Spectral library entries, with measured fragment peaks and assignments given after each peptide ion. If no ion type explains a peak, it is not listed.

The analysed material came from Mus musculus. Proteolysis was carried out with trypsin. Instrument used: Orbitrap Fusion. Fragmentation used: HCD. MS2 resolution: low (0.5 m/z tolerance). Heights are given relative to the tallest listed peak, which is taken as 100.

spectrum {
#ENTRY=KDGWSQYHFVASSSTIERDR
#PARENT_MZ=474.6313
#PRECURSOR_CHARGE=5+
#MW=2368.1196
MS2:
(120.27 12) Imm-F
(136.12 10) Imm-Y
(159.17 17) Imm-W
(175.21 34) y1
(216.20 9) a2
(223.88 11) y3^2
(244.24 20) b2
(301.21 23) b3
(344.69 18) y5^2
(395.48 53) y6^2
(439.00 100) y7^2
(482.45 92) y8^2
(501.73 33) b8^2
(525.77 71) y9^2
(561.48 64) y10^2
(575.48 63) y4
(610.99 59) y11^2
(624.97 44) b10^2
(660.52 26) b11^2
(684.50 50) y12^2
(753.07 11) y13^2
(865.30 7) b7
(1002.45 9) b8
}
Assignment confidence: 99%

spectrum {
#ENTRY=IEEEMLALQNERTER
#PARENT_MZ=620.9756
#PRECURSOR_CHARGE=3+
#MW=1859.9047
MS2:
(175.16 5) y1
(215.21 22) a2
(243.19 22) b2
(372.26 4) b3
(467.01 5) y7^2
(514.39 8) y8-H2O^2
(523.50 9) y8^2
(558.81 17) y9^2
(680.86 15) y11^2
(745.63 22) y12^2 or b6
(804.82 12) y6
(810.07 100) y13^2
(874.62 46) y14^2
(1027.59 4) y8-H2O
}
Assignment confidence: 99%